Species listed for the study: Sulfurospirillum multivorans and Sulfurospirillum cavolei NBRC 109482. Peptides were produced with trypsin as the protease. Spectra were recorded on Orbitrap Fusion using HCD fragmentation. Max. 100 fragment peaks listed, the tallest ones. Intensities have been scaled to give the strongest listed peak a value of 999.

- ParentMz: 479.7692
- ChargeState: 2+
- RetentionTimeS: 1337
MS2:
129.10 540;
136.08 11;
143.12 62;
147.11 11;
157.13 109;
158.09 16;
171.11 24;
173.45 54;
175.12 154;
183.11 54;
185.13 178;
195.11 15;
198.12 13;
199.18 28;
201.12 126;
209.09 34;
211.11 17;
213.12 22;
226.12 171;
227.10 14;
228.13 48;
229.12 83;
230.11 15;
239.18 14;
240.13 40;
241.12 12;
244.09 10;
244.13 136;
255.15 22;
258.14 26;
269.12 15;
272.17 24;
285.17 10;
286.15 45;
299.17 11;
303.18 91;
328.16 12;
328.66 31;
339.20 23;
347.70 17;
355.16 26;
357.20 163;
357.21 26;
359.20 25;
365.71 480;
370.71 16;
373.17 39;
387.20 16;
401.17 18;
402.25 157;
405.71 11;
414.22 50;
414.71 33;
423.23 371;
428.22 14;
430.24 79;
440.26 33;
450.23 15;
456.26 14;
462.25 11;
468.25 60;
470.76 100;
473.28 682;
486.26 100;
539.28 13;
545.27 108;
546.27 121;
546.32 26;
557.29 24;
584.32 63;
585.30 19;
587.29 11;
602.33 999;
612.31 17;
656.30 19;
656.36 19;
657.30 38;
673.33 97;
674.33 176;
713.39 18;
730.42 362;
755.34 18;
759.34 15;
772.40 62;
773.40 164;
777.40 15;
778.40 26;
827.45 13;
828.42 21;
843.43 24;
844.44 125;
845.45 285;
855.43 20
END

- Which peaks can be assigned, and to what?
  y1 +R 175.12
y2 +Q 303.18
y3 +V 402.25
y4 +A 473.28
y5 +E 602.33
y6 +K 730.42
y6++ 365.71
y7 +D 845.45
y7++ 423.23
b2 +LD 229.12
b3 +K 357.21
b4 +E 486.26
b5 +A 557.29
b6 +V 656.36
y1-NH3 158.09
y2-H2O 285.17
y2-NH3 286.15
y4-NH3 456.26
y5-H2O 584.32
y5-NH3 585.30
y6-NH3 713.39
y6-NH3++ 357.20
y7-NH3 828.42
y7-H2O++ 414.22
y7-NH3++ 414.71
b2-H2O 211.11
b3-H2O 339.20
b4-H2O 468.25
b5-H2O 539.28
a2 201.12
p-H2O++ 470.76
internal-AV-CO 143.12
internal-AV 171.11
internal-VQ 228.13
internal-KE-H2O 240.13
internal-DK 244.13
internal-KE 258.14
internal-AVQ 299.17
internal-DKE-H2O 355.16
internal-DKE 373.17

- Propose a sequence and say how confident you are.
  LDKEAVQR (prob. 0.99)

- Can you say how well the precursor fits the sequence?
  Calculation gives m/z 479.7694, hence an error of -0.5 ppm.

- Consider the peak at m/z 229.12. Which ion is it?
  That's b2 at m/z 229.12, in other words the first 2 residues (LD), charge 1+.